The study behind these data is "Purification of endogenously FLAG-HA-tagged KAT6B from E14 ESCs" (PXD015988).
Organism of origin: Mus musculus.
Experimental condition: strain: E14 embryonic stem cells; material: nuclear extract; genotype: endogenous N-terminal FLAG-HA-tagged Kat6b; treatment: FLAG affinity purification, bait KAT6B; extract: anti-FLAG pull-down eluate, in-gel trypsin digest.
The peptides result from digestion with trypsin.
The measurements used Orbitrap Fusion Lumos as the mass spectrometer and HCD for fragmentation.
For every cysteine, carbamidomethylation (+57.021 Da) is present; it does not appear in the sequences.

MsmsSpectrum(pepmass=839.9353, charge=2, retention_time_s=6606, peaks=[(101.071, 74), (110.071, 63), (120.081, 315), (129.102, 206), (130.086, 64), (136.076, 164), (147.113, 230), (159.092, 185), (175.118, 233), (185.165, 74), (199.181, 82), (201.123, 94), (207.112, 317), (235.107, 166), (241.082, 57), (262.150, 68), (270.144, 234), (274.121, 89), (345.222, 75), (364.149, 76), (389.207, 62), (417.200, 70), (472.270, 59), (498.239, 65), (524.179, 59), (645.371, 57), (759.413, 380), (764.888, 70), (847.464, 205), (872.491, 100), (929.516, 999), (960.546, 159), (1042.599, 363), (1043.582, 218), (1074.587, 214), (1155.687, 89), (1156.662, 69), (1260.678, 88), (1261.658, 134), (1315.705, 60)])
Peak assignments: 175.118 y1+; 345.222 y3+; 645.371 y6+; 759.413 y7+; 872.491 y8+; 929.516 y9+; 1042.599 y10+; 1155.687 y11+; 1315.705 y12+; 235.107 b2+; 364.149 b3+; 524.179 b4+; 207.112 a2+; 274.121 internal-CL; 120.081 imm F
Peptide call: SFECLLGLNSNVGIR (0.99)
PTMs: only the fixed ones; Elemental formula: C72H119N21O23S; Theoretical neutral mass: 1677.8508 Da; Error: +3.1 ppm; Matched intensity: 53%; Bonds covered: 10 of 14; Residues whose order the peaks leave open: S1-F2, S10-V12, G13-I14